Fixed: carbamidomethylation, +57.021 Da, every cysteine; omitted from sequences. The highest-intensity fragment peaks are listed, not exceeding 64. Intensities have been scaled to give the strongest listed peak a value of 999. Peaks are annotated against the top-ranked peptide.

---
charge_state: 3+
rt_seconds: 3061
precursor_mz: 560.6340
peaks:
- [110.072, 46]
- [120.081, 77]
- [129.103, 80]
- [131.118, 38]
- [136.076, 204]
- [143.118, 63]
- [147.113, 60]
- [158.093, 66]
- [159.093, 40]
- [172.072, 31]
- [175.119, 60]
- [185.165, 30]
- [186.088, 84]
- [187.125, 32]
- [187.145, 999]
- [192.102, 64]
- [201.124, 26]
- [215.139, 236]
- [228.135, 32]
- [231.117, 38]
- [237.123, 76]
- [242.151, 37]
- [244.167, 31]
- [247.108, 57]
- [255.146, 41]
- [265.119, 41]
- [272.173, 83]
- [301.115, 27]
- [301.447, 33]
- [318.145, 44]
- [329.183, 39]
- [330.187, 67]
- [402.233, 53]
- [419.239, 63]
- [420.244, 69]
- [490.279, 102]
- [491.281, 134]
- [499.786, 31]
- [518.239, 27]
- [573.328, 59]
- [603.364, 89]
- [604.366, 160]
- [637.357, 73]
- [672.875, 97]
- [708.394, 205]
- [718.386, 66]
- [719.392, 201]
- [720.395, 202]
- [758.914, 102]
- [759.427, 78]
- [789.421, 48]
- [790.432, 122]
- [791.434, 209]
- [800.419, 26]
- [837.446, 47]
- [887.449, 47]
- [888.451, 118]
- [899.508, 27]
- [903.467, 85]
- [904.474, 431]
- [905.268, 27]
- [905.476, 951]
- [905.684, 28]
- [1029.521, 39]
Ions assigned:
m/z 708.394: y13(2+)
m/z 136.076: immonium Y
m/z 491.281: y9-17(2+)
m/z 758.914: y14(2+)
m/z 672.875: y12(2+)
m/z 272.173: y2
m/z 120.081: immonium F
m/z 237.123: a2
m/z 637.357: y11(2+)
m/z 158.093: y1-17
m/z 175.119: y1
m/z 573.328: y10(2+)
m/z 247.108: b2-18
m/z 318.145: b3-18
m/z 265.119: b2
m/z 255.146: y2-17
m/z 899.508: y8
Candidate: YTAAQFVLATGERPR (confidence 0.99)
Mods: none | Error: +0.6 ppm | Share of listed intensity explained: 21% | Bonds covered: 8 of 14 | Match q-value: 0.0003 | Species: Danio rerio | Cleavage: one end was not made by the enzyme | Order taken from the database: F6-V7, L8-R13

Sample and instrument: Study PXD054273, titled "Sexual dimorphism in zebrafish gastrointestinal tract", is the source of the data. The material is from Danio rerio. Sample conditions: material: gastrointestinal tract. Enzyme used for proteolysis: trypsin. Setup: Q Exactive HF, HCD.